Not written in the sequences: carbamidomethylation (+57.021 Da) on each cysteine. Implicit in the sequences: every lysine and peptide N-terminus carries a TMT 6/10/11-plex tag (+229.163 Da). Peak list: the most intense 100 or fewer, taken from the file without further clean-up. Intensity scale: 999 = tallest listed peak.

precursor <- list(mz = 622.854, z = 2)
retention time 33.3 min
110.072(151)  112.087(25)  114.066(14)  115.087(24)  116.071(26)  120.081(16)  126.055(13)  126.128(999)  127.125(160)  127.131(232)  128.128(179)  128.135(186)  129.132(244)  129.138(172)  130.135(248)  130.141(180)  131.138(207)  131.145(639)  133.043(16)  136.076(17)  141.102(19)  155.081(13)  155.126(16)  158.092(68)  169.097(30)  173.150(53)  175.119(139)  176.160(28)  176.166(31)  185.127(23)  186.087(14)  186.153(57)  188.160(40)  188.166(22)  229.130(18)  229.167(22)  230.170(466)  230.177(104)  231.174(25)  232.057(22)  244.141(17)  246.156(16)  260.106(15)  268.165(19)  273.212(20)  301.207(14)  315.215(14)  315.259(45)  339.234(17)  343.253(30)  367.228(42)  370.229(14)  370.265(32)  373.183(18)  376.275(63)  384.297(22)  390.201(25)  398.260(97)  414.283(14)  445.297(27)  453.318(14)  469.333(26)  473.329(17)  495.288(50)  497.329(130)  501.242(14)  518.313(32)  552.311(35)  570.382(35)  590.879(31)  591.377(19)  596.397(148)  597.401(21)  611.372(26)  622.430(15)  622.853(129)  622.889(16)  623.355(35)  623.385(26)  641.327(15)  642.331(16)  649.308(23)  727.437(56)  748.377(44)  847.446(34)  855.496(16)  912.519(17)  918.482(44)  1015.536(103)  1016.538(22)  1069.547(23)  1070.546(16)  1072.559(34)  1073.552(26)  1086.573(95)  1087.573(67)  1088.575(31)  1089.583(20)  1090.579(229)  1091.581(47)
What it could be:
#1 PAVVMQGSAR: 99%
Modifications: only the fixed ones | Calculated monoisotopic mass: 1243.6910 Da | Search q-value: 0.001 | Source protein: DNA-directed RNA polymerase II subunit RPB1 (POLR2A, P24928) | Position in protein: 262-271 | Observed mass: 1243.693 Da | Order taken from the database: none
Peaks accounted for: 175.119: y1, 246.156: y2, 649.308: y6, 748.377: y7, 847.446: y8, 918.482: y9, 398.260: b2, 497.329: b3, 596.397: b4, 727.437: b5, 855.496: b6, 912.519: b7, 158.092: y1-NH3, 229.130: y2-NH3, 373.183: y4-NH3, 501.242: y5-NH3, 370.265: a2, 469.333: a3, 622.853: p++, 112.087: immonium R-NH3, 230.170: cleaved tag, 126.128: reporter ion, 127.125: reporter ion, 127.131: reporter ion, 128.128: reporter ion, 128.135: reporter ion, 129.132: reporter ion, 129.138: reporter ion, 130.135: reporter ion, 130.141: reporter ion, 131.138: reporter ion, 131.145: reporter ion, 231.174: cleaved tag 13C, 597.401: b4 13C, 623.355: p++ 13C

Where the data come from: Sample origin: Homo sapiens. Conditions of this sample: run type: fraction series; material: cells; fraction: 7. Digestion protease: trypsin. Note that the data were acquired on Q Exactive HF with HCD fragmentation.